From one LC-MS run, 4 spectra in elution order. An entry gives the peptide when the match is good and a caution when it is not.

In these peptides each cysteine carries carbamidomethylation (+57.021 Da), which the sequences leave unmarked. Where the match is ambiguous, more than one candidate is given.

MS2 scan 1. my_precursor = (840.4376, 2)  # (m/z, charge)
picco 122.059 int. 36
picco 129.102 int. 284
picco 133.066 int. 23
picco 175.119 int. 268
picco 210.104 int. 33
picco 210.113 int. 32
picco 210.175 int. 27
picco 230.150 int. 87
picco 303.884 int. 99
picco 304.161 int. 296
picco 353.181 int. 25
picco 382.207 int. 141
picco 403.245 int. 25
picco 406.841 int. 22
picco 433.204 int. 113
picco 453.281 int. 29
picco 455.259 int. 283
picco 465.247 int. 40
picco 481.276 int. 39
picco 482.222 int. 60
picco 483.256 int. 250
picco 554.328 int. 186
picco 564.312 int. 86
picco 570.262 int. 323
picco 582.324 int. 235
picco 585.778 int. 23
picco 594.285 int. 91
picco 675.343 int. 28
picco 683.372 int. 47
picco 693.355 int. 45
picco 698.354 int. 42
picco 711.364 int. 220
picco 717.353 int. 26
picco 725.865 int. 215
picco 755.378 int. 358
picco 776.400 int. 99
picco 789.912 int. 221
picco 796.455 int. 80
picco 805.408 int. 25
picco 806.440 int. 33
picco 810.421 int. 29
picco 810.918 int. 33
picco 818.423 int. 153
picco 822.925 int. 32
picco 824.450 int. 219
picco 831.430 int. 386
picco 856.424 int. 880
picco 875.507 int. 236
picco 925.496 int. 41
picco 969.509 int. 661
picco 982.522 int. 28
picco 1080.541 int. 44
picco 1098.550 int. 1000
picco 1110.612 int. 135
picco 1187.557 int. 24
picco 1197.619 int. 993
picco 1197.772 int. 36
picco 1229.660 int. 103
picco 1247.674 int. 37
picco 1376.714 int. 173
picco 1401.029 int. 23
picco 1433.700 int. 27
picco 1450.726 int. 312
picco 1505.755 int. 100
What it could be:
1) TKD[Dehydrated]GVVEITGKHEER	very likely, 85%
2) another sequence or form	long shot, 15%
Formula: C71H118N22O25 | Share of listed intensity explained: 85% | Source protein: Heat shock protein beta-1 (HSPB1, P04792) | Measured neutral mass: 1678.861 Da
Peak annotations:
175.119 → y1
304.161 → y2
433.204 → y3
570.262 → y4
698.354 → y5
755.378 → y6
856.424 → y7
969.509 → y8
1098.550 → y9
1197.619 → y10
1450.726 → y13
725.865 → y13^2+
789.912 → y14^2+
230.150 → b2
483.256 → b5
582.324 → b6
711.364 → b7
824.450 → b8
925.496 → b9
982.522 → b10
1110.612 → b11
1247.674 → b12
1376.714 → b13
1505.755 → b14
1080.541 → y9-H2O
1433.700 → y13-NH3
717.353 → y13-NH3^2+
465.247 → b5-H2O
564.312 → b6-H2O
693.355 → b7-H2O
806.440 → b8-H2O
1229.660 → b12-H2O
455.259 → a5
554.328 → a6
683.372 → a7
796.455 → a8
831.430 → precursor-H2O^2+
353.181 → D[Dehydrated]GVV internal
382.207 → KD[Dehydrated]GV internal

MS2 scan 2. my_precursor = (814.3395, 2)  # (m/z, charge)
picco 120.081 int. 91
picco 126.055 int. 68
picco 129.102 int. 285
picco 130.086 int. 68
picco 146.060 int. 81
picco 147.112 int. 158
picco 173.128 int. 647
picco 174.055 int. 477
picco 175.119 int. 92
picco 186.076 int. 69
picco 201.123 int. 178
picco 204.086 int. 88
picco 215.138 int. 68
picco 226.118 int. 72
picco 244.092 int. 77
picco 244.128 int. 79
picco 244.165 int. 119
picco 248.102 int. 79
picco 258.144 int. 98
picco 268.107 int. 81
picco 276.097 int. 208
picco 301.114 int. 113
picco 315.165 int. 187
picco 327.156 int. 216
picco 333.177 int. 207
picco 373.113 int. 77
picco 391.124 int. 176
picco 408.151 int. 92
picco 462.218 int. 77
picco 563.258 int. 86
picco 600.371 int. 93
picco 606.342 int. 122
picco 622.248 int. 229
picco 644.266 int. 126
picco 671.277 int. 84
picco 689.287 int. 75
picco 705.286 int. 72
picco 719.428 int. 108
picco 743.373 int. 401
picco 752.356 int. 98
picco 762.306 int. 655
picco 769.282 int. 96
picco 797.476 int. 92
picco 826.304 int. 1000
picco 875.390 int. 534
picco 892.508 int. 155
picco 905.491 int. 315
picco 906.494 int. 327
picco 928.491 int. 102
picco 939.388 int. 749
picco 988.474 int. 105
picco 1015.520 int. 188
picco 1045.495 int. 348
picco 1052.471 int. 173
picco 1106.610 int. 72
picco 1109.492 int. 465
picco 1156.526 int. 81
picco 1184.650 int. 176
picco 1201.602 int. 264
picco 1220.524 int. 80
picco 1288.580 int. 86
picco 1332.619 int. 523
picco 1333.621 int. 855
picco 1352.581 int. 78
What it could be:
1) GW[Dioxidation]DQGLLGM[Oxidation]CEGEK	very likely, 90%
Formula: C66H102N18O26S2 | Share of listed intensity explained: 49% | Source protein: Peptidyl-prolyl cis-trans isomerase FKBP2 (FKBP2, P26885) | Measured neutral mass: 1626.664 Da
Peak annotations:
147.112 → y1
333.177 → y3
462.218 → y4
622.248 → y5
769.282 → y6
826.304 → y7
939.388 → y8
1052.471 → y9
1109.492 → y10
1352.581 → y12
276.097 → b2
391.124 → b3
689.287 → b6
129.102 → y1-H2O
130.086 → y1-NH3
258.144 → y2-H2O
315.165 → y3-H2O
705.286 → y6-CH4SO
762.306 → y7-CH4SO
875.390 → y8-CH4SO
988.474 → y9-CH4SO
1045.495 → y10-CH4SO
1220.524 → y11-NH3
1288.580 → y12-CH4SO
373.113 → b3-H2O
671.277 → b6-H2O
248.102 → a2
301.114 → DQG internal

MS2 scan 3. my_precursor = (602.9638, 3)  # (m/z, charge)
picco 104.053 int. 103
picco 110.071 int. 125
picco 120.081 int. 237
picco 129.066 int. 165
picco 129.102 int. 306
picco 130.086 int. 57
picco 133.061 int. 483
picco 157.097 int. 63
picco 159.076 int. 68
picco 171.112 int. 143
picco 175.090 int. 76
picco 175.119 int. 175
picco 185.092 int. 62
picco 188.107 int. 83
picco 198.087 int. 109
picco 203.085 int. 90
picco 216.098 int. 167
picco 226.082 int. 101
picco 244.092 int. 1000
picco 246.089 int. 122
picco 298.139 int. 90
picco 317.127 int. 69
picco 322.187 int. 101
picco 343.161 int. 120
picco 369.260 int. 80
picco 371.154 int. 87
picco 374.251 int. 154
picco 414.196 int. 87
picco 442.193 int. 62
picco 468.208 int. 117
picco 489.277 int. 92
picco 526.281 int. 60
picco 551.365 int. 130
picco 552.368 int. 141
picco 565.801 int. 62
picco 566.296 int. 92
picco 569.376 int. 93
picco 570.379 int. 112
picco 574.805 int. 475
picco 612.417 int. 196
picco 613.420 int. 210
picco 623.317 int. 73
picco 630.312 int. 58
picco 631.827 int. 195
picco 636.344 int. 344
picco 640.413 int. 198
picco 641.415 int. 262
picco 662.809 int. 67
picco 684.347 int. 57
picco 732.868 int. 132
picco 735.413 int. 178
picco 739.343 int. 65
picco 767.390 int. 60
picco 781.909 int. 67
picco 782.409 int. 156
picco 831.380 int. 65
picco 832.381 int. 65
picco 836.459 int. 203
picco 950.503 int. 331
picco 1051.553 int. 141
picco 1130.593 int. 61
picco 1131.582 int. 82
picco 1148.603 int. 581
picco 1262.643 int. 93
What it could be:
1) N[Deamidated]QVAMNPTNTVFDAKR	toss-up, 60%
2) NQ[Deamidated]VAMNPTNTVFDAKR	toss-up, 40%
Source protein: Heat shock cognate 71 kDa protein (HSPA8, P11142) | Measured neutral mass: 1805.870 Da
Peak annotations, taking the likeliest candidate:
175.119 → y1
374.251 → y3
489.277 → y4
636.344 → y5
735.413 → y6
836.459 → y7
950.503 → y8
1051.553 → y9
526.281 → y9^2+
1148.603 → y10
574.805 → y10^2+
1262.643 → y11
631.827 → y11^2+
732.868 → y13^2+
244.092 → b2
343.161 → b3
414.196 → b4
1130.593 → y10-H2O
1131.582 → y10-NH3
565.801 → y10-H2O^2+
566.296 → y10-NH3^2+
623.317 → y11-NH3^2+
226.082 → b2-H2O
216.098 → a2
171.112 → VA internal
175.090 → AM-CO internal
203.085 → AM internal
246.089 → MN internal
317.127 → AMN internal
104.053 → imm. M
120.081 → imm. F

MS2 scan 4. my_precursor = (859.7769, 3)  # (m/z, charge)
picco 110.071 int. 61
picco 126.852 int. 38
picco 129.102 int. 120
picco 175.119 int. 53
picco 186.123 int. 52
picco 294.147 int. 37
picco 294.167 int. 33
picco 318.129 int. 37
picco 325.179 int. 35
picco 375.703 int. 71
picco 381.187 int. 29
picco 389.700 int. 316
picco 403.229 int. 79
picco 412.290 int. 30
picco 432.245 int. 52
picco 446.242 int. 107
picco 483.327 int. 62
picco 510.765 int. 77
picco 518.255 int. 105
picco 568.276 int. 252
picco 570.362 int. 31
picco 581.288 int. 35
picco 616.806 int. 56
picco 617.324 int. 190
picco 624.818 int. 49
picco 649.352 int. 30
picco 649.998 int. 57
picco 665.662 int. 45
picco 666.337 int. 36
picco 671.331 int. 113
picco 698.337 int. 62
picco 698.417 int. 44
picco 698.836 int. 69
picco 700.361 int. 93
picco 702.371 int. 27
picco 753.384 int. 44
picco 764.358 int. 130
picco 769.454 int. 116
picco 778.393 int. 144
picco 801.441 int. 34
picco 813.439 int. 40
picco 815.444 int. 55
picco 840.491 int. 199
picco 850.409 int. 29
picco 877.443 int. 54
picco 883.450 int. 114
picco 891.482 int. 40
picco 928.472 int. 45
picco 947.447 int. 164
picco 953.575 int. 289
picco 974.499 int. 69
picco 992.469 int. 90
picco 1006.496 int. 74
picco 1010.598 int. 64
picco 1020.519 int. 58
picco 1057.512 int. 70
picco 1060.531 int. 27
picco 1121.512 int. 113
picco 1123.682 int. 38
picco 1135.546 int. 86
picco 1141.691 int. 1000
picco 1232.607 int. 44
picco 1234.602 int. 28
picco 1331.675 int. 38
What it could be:
1) KVYFHTDAAQAVGKIPLDVNDM[Oxidation]K via the M+1 peak	very likely, 90%
Formula: C115H182N30O35S | Share of listed intensity explained: 13% | Source protein: Cysteine desulfurase (NFS1, Q9Y697) | Measured neutral mass: 2576.309 Da (M+1 peak)
Peak annotations:
294.147 → y2
947.447 → y8
1060.531 → y9
581.288 → b10^2+
1232.607 → b11
616.806 → b11^2+
1331.675 → b12
666.337 → b12^2+
815.444 → b15^2+
129.102 → y1-H2O
883.450 → y8-CH4SO
110.071 → imm. H

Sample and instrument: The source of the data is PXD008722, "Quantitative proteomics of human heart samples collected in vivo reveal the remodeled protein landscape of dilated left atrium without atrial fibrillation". Derived from Homo sapiens. Recorded for this sample: material: right atrium biopsy; clinical group: mitral valve regurgitation; fraction: 2. Proteins were subjected to digestion with trypsin. The spectra come from Q Exactive, and fragmentation was by HCD.